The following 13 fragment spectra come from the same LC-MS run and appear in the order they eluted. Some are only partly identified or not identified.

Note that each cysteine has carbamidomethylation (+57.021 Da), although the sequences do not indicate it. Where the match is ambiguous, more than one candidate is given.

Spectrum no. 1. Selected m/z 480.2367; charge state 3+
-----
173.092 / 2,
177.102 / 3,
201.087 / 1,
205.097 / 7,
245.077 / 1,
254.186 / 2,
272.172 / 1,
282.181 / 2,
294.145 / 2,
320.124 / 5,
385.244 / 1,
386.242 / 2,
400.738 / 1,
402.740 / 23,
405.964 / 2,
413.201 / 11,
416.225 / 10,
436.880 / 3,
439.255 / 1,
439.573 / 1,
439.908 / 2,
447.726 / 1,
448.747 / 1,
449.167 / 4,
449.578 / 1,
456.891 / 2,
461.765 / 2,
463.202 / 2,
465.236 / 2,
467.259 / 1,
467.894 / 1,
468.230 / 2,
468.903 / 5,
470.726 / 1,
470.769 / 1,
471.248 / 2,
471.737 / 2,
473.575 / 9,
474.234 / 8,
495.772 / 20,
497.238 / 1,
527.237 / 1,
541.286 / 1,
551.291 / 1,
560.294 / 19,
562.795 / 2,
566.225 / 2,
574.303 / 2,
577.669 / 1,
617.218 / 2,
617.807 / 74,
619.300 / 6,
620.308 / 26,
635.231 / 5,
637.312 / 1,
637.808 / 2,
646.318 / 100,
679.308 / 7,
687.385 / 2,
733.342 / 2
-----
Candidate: FGDEGEYRVPAAK
ID confidence: confident, 99%
Alternatives: none
Explained intensity: 68%
Fragment matches:
mz,ion
386.242,y4
402.740,y7(2+)
467.259,y8(2+)
495.772,y9(2+)
560.294,y10(2+)
617.807,y11(2+)
646.318,y12(2+)
205.097,b2
320.124,b3
449.167,b4
635.231,b6
527.237,b9(2+)
551.291,y10-H2O(2+)
637.312,y12-H2O(2+)
637.808,y12-NH3(2+)
617.218,b6-H2O
177.102,a2
474.234,precursor-H2O(3+)
245.077,int(DE)

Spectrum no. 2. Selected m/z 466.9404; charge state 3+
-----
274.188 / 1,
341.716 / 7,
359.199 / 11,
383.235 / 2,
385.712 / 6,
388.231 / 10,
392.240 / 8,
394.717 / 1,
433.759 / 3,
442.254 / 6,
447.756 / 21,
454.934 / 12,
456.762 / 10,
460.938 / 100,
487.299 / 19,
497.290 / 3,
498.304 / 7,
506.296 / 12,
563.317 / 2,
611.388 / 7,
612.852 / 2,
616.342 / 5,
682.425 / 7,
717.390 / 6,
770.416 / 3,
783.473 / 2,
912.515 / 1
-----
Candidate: RLVELATEVNVR
ID confidence: confident, 99%
Alternatives: none
Explained intensity: 94%
Fragment matches:
mz,ion
274.188,y2
388.231,y3
487.299,y4
616.342,y5
717.390,y6
359.199,y6(2+)
394.717,y7(2+)
498.304,b4
611.388,b5
682.425,b6
341.716,b6(2+)
783.473,b7
392.240,b7(2+)
912.515,b8
456.762,b8(2+)
506.296,b9(2+)
563.317,b10(2+)
612.852,b11(2+)
770.416,y7-H2O
385.712,y7-H2O(2+)
442.254,y8-H2O(2+)
383.235,b7-H2O(2+)
447.756,b8-H2O(2+)
497.290,b9-H2O(2+)
460.938,precursor-H2O(3+)

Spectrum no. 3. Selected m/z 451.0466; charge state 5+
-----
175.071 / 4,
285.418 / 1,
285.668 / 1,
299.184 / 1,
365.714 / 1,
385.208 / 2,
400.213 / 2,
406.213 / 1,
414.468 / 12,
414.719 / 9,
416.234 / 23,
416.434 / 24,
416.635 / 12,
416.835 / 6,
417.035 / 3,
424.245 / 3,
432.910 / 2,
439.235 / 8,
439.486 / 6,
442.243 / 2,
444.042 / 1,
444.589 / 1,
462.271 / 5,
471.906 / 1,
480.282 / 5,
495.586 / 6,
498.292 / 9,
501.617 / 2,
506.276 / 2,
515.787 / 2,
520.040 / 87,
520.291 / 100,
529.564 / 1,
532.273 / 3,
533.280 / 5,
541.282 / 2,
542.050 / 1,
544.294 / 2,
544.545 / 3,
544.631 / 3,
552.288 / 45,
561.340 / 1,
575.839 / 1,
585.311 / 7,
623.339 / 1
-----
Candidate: SSPLLVGIACDRHSLVVHYK
ID confidence: fairly confident, 90%
Alternatives: none
Explained intensity: 36%
Fragment matches:
mz,ion
471.906,y11(3+)
495.586,y12(3+)
533.280,y13(3+)
552.288,y14(3+)
585.311,y15(3+)
416.234,y18(5+)
175.071,b2
385.208,b4
498.292,b5
480.282,b5-H2O
416.434,y18(5+) M+1
416.635,y18(5+) M+2
416.835,y18(5+) M+3

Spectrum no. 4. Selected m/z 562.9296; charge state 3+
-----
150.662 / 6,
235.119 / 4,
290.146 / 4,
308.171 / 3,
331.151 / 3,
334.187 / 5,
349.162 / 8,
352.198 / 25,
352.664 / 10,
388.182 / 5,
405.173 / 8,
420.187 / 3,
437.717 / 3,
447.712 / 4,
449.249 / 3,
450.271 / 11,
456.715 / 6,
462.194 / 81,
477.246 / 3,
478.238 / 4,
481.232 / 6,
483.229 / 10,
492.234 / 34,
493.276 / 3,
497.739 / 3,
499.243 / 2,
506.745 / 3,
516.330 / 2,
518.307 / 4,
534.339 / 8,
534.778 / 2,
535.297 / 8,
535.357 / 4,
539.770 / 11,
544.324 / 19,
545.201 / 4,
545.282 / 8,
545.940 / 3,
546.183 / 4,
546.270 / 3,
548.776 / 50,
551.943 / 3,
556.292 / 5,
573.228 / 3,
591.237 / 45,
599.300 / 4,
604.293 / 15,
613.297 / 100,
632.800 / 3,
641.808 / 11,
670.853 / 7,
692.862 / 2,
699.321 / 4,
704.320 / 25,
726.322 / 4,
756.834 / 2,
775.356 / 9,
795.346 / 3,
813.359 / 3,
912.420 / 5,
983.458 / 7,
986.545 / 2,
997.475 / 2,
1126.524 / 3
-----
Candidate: VSHGDMVSVAIEGDDR
ID confidence: confident, 99%
Alternatives: none
Explained intensity: 72%
Fragment matches:
mz,ion
290.146,y2
405.173,y3
462.194,y4
591.237,y5
704.320,y6
352.664,y6(2+)
775.356,y7
388.182,y7(2+)
437.717,y8(2+)
481.232,y9(2+)
726.322,b7
813.359,b8
912.420,b9
456.715,b9(2+)
983.458,b10
492.234,b10(2+)
548.776,b11(2+)
613.297,b12(2+)
641.808,b13(2+)
699.321,b14(2+)
756.834,b15(2+)
573.228,y5-H2O
795.346,b8-H2O
447.712,b9-H2O(2+)
483.229,b10-H2O(2+)
539.770,b11-H2O(2+)
604.293,b12-H2O(2+)
632.800,b13-H2O(2+)

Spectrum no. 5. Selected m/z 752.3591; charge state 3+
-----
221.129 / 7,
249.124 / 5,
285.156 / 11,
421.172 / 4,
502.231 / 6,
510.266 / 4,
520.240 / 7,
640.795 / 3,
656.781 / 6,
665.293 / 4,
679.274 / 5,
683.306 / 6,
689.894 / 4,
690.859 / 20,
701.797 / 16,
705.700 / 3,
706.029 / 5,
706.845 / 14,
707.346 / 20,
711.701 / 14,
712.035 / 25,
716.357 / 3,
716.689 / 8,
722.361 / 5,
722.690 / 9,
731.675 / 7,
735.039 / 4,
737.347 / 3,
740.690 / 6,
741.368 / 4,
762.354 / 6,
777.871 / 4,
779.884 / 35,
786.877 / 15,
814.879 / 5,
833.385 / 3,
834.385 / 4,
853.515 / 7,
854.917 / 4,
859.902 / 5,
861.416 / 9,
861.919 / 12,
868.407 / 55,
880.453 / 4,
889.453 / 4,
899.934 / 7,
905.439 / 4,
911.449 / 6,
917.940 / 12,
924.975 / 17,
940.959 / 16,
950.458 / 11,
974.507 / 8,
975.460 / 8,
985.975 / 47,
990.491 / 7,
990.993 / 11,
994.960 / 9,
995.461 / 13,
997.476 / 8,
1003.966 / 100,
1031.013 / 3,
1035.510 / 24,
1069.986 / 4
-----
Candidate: TFGDVYANEAGHIELQYTAR
ID confidence: fairly confident, 90%
Alternatives: none
Explained intensity: 36%
Fragment matches:
mz,ion
510.266,y4
880.453,y7
786.877,y14(2+)
868.407,y15(2+)
917.940,y16(2+)
975.460,y17(2+)
1003.966,y18(2+)
249.124,b2
421.172,b4
520.240,b5
683.306,b6
859.902,y15-NH3(2+)
994.960,y18-H2O(2+)
995.461,y18-NH3(2+)
502.231,b5-H2O
665.293,b6-H2O
221.129,a2

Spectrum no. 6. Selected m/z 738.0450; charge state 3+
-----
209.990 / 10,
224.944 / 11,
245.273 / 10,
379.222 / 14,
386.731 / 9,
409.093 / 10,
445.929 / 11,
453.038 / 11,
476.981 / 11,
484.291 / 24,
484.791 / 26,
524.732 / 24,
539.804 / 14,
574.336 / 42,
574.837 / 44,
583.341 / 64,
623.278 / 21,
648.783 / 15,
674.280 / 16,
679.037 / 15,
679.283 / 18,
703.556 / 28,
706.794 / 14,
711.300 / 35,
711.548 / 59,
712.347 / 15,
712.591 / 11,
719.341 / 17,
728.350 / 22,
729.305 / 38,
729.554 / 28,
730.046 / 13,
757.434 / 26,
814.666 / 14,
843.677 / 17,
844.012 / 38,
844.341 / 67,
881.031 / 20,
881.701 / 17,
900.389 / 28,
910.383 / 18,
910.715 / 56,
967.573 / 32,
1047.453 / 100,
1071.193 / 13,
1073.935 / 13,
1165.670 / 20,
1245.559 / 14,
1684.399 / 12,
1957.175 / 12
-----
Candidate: HEDGSVQFFPTPLPPAVFAR
ID confidence: tentative, 60%
Alternatives: none
Fragment matches:
mz,ion
757.434,y7
379.222,y7(2+)
967.573,y9
484.291,y9(2+)
1165.670,y11
583.341,y11(2+)
900.389,b8
1047.453,b9
1245.559,b11
623.278,b11(2+)
728.350,b13(2+)
574.336,y11-H2O(2+)
719.341,b13-H2O(2+)
484.791,y9(2+) M+1
574.837,y11-H2O(2+) M+1

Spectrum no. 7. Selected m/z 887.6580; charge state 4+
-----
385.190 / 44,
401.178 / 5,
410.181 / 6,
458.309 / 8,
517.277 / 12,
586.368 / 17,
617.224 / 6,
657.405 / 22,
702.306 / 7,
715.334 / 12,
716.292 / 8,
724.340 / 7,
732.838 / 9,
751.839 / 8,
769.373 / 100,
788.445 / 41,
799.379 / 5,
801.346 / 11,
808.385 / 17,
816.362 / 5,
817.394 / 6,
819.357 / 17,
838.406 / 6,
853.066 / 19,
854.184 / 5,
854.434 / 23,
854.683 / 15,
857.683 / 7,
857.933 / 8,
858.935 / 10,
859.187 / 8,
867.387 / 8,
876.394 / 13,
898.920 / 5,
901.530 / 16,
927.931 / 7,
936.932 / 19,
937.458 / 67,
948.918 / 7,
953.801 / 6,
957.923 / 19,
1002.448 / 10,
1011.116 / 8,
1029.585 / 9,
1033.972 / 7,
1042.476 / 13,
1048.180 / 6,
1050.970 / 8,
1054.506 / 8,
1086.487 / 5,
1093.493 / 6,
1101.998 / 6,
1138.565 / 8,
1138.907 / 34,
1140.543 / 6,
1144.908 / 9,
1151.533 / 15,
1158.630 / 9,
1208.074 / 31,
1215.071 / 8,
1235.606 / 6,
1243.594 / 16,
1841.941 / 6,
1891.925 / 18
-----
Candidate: LGMLGHTCYAETISVYGTEPVFTDGDDTPWSK
ID confidence: tentative, 60%
Alternatives: none
Fragment matches:
mz,ion
517.277,y4
732.838,y13(2+)
876.394,y16(2+)
957.923,y17(2+)
1050.970,y19(2+)
724.340,b13(2+)
817.394,b15(2+)
898.920,b16(2+)
1042.476,b19(2+)
1140.543,b21(2+)
715.334,y6-H2O
867.387,y16-H2O(2+)
948.918,y17-H2O(2+)
1086.487,b10-H2O
808.385,b15-H2O(2+)

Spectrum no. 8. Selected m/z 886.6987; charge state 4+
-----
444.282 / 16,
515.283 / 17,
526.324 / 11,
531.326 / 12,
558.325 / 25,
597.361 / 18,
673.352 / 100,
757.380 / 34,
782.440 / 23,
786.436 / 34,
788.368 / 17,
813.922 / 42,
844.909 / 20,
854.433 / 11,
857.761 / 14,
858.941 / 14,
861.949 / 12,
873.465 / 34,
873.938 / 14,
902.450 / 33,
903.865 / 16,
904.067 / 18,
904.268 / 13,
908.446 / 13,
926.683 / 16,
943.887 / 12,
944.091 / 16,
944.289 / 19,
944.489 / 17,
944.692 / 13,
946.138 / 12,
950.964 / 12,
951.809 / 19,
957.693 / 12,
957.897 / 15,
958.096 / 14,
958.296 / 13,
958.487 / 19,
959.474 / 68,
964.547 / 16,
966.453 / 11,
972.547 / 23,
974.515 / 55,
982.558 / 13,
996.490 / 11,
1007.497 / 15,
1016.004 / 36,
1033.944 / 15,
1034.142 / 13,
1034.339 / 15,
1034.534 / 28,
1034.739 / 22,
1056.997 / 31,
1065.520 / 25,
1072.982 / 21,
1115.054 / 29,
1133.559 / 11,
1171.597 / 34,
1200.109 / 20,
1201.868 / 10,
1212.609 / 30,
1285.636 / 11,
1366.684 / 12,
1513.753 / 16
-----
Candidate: EVLALAGGATVDDPGFINGGPM[Oxidation]MGGLITSLDNPVTK
ID confidence: tentative, 45%
Alternatives: EVLALAGGATVDDPGFINGGPMM[Oxidation]GGLITSLDNPVTK - tentative, 45%
Fragment matches for the leading candidate:
mz,ion
444.282,y4
558.325,y5
673.352,y6
786.436,y7
873.465,y8
974.515,y9
873.938,y17(2+)
902.450,y18(2+)
959.474,y19(2+)
854.433,y35(4+)
526.324,b5
597.361,b6
782.440,b9
982.558,b11
1212.609,b13
1366.684,b15
1513.753,b16
950.964,y19-NH3(2+)
1007.497,y20-NH3(2+)
964.547,b11-H2O

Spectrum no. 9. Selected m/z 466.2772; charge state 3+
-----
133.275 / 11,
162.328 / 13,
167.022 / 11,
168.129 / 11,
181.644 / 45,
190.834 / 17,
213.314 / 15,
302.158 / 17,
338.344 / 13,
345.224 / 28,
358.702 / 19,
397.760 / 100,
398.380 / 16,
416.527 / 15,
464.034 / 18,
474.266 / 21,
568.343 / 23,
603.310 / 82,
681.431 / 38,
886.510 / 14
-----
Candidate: LNVLQIIEEGLR
ID confidence: fairly confident, 90%
Alternatives: none
Explained intensity: 43%
Fragment matches:
mz,ion
345.224,y3
474.266,y4
603.310,y5
302.158,y5(2+)
358.702,y6(2+)
568.343,b5
681.431,b6

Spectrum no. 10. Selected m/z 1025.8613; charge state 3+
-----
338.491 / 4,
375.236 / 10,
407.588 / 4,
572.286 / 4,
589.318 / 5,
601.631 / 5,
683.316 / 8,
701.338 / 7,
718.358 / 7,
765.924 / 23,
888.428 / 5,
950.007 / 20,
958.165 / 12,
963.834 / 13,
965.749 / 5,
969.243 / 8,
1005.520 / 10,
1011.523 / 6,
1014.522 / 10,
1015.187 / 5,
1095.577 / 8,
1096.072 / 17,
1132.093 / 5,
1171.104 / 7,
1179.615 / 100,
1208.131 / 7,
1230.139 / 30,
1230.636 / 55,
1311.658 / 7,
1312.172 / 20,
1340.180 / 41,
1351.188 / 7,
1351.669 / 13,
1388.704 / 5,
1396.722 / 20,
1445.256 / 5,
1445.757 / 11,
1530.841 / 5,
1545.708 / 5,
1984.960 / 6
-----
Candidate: WPLGYTPAYQGPVDLFLRPWEVDISR
ID confidence: fairly confident, 90%
Alternatives: none
Explained intensity: 75%
Fragment matches:
mz,ion
375.236,y3
1530.841,y12
765.924,y12(2+)
950.007,y16(2+)
1095.577,y18(2+)
1230.139,y21(2+)
1311.658,y22(2+)
1340.180,y23(2+)
1396.722,y24(2+)
1445.256,y25(2+)
963.834,y25(3+)
718.358,b6
1545.708,b14
1179.615,b20(2+)
1351.188,b23(2+)
701.338,y6-NH3
1005.520,y17-NH3(2+)
1171.104,b20-NH3(2+)
1096.072,y18(2+) M+1
1230.636,y21(2+) M+1
1445.757,y25(2+) M+1

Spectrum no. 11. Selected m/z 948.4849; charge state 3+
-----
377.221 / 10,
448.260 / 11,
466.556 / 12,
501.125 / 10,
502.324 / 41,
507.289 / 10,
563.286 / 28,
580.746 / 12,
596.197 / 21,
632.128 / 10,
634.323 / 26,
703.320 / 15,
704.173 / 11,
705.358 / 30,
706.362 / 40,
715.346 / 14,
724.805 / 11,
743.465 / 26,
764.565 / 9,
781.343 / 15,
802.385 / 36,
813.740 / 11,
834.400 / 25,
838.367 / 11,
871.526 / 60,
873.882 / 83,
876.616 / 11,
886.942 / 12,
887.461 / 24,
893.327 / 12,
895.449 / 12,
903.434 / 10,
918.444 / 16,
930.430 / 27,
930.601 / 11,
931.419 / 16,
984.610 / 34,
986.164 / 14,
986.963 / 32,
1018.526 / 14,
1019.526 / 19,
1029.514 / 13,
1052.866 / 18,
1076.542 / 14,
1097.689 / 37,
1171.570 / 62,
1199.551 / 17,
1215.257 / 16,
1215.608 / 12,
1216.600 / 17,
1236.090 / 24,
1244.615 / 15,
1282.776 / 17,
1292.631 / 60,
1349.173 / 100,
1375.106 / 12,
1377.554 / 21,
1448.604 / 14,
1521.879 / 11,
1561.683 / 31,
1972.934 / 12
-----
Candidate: ACGFCPAEANDIAAINALIQQIELLK
ID confidence: fairly confident, 90%
Alternatives: none
Explained intensity: 24%
Fragment matches:
mz,ion
502.324,y4
743.465,y6
871.526,y7
984.610,y8
1097.689,y9
1282.776,y11
596.197,b5
893.327,b8
1377.554,b13
1448.604,b14
1561.683,b15
1972.934,b19

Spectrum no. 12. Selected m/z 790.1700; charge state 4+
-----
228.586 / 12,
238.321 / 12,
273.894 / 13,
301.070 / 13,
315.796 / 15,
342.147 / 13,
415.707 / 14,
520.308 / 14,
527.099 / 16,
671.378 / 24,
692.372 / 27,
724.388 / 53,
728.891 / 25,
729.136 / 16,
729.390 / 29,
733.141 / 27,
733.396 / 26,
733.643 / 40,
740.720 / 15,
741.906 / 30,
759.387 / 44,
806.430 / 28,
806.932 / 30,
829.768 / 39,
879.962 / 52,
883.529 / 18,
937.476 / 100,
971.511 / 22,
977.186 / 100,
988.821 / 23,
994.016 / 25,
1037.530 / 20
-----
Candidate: DIPFVVLVGGSSLDFEVPQLVTDALAHYR
ID confidence: fairly confident, 90%
Alternatives: none
Explained intensity: 58%
Fragment matches:
mz,ion
692.372,y12(2+)
741.906,y13(2+)
806.430,y14(2+)
879.962,y15(2+)
937.476,y16(2+)
994.016,y17(2+)
1037.530,y18(2+)
829.768,y23(3+)
977.186,y27(3+)
733.141,y27(4+)
671.378,b6
883.529,b8
733.396,y13-NH3(2+)
806.932,y14(2+) M+1

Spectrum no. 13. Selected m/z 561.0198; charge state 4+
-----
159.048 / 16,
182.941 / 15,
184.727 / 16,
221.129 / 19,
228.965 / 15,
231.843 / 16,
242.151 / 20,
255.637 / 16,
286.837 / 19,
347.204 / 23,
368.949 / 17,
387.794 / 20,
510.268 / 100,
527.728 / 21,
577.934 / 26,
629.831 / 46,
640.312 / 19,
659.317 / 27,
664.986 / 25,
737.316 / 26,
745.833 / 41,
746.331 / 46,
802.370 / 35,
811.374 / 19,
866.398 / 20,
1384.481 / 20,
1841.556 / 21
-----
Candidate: TFGDVYGNEAGHIELQYTAR
ID confidence: fairly confident, 90%
Alternatives: none
Explained intensity: 59%
Fragment matches:
mz,ion
347.204,y3
510.268,y4
255.637,y4(2+)
629.831,y11(2+)
664.986,y18(3+)
745.833,b14(2+)
802.370,b15(2+)
866.398,b16(2+)
737.316,b14-NH3(2+)
221.129,a2
242.151,int(LQ)
746.331,b14(2+) M+1

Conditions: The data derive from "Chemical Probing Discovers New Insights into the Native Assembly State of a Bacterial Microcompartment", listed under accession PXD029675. The biological source of the sample is Salmonella enterica subsp. enterica serovar Typhimurium str. LT2. Chemical probes were used to study the native assembly state of a bacterial microcompartment from Salmonella typhimurium LT2. Purified microcompartments were cross-linked with DSSO and analysed by cross-linking mass spectrometry to map protein-protein interactions among shell and cargo proteins. The runs are search results of one cross-linked sample acquired with different fragmentation strategies. The sample: strain: LT2; treatment: DSSO cross-linker. Proteins were subjected to digestion with trypsin. Spectra from Orbitrap Fusion Lumos, fragmentation method CID.